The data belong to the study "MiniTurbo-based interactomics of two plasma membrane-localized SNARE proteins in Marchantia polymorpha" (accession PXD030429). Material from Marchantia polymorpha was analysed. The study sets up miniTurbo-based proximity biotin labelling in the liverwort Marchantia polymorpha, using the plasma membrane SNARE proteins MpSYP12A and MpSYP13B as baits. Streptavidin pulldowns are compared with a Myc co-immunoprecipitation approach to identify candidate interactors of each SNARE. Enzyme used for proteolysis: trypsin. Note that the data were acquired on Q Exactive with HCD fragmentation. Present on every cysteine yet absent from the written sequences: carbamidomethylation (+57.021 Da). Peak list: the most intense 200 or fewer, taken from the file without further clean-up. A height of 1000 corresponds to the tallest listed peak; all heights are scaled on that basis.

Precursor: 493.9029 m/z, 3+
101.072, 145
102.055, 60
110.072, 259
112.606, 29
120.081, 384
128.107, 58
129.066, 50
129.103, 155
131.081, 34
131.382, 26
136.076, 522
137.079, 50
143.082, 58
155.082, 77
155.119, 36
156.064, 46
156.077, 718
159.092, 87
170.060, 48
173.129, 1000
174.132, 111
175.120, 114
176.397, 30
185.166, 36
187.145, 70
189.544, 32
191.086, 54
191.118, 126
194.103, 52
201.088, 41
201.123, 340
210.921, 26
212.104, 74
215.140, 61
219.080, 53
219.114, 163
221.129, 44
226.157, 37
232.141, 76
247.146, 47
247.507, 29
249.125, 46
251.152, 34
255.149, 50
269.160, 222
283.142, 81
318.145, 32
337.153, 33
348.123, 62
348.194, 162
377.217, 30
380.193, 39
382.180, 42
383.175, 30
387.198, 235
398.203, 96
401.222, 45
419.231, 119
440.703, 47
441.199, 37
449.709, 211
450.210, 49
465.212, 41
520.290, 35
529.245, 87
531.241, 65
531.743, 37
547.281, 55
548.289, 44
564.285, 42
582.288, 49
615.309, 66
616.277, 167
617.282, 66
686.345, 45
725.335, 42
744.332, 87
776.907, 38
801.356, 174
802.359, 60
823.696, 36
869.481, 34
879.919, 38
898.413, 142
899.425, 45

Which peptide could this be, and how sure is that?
{"TVFAYPGGASMEIH": "secure, 99%"}

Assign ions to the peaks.
y1 = 156.077, y2 = 269.160, y3 = 398.203, y4 = 529.245, y5 = 616.277, y7 = 744.332, y8 = 801.356, y9 = 898.413, y9²⁺ = 449.709, y10²⁺ = 531.241, b2 = 201.123, b3 = 348.194, b4 = 419.231, b5 = 582.288, y2-H2O = 251.152, y3-H2O = 380.193, y9-H2O²⁺ = 440.703, b4-H2O = 401.222, b5-H2O = 564.285, a2 = 173.129, internal-GA-CO = 101.072, internal-GA = 129.066, internal-PG = 155.082, internal-SM-CO = 191.086, internal-FA-CO = 191.118, internal-PGG = 212.104, internal-SM = 219.080, internal-FA = 219.114, internal-VF = 247.146, internal-PGGA = 283.142, internal-YPG = 318.145, internal-SME = 348.123, internal-FAY = 382.180, imm E = 102.055, imm H = 110.072, imm F = 120.081, imm Y = 136.076, imm Y+i = 137.079, a2+i = 174.132, y9²⁺+i = 450.210, y10²⁺+i = 531.743, y5+i = 617.282, y8+i = 802.359

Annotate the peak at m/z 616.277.
You are looking at y5 at m/z 616.277, which corresponds to the last 5 residues (SMEIH), charge 1+.

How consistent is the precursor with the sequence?
Computed m/z 493.9027, giving +0.3 ppm error.

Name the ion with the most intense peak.
It is a2 at m/z 173.129: the first 2 residues (TV), charge 1+, minus CO.

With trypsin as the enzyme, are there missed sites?
No missed sites.